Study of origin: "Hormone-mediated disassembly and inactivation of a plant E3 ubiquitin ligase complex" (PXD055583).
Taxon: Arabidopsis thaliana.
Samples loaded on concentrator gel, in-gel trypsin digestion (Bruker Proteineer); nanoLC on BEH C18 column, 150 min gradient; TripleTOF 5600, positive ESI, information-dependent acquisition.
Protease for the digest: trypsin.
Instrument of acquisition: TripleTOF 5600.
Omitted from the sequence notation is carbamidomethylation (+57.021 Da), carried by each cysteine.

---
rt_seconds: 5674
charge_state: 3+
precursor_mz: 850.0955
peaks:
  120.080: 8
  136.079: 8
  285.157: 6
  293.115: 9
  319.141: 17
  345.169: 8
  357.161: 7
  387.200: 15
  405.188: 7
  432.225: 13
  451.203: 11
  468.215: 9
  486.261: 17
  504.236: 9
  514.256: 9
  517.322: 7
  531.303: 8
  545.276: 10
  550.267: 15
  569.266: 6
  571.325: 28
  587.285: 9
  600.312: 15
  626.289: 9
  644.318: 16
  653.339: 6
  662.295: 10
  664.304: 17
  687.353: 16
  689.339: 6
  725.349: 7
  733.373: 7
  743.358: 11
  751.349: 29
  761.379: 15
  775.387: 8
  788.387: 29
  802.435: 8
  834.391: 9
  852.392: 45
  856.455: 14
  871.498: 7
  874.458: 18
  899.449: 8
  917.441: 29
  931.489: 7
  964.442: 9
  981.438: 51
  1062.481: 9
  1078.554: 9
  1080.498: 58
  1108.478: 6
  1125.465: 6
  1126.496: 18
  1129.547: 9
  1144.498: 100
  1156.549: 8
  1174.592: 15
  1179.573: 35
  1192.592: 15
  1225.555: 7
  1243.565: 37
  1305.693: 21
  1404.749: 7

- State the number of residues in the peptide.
  23 residues.

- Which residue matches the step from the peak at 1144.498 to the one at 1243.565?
  Gap of 99.067 observed, consistent with residue mass 99.068 for valine (V).

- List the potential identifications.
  {"VSSTETGVIFGNIVYETSNVM[Oxidation]ER": "99%"}

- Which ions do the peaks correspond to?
  y3 451.203
y4 550.267
y5 664.304
y6 751.349
y7 852.392
y8 981.438
y9 1144.498
y10 1243.565
b5 504.236
b7 662.295
b8 761.379
b9 874.458
b11 1078.554
b12 1192.592
b13 1305.693
b14 1404.749
y3-CH4SO 387.200
y5-CH4SO 600.312
y7-H2O 834.391
y8-CH4SO 917.441
y9-CH4SO 1080.498
y9-H2O 1126.496
y10-CH4SO 1179.573
y10-H2O 1225.555
y20-NH3^2 1129.547
b8-H2O 743.358
b9-H2O 856.455
b12-H2O 1174.592
internal-GNI 285.157
internal-YE 293.115
internal-FGN 319.141
internal-IFGN 432.225
Imm-F 120.080
Imm-Y 136.079

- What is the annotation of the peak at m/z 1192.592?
  The signal at m/z 1192.592 is annotated b12: the first 12 residues (VSSTETGVIFGN), charge 1+.

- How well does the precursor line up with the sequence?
  Theoretical m/z 850.0794; mass error +19.0 ppm.

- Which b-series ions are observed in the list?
  b5, b7, b8, b9, b11, b12, b13 and b14.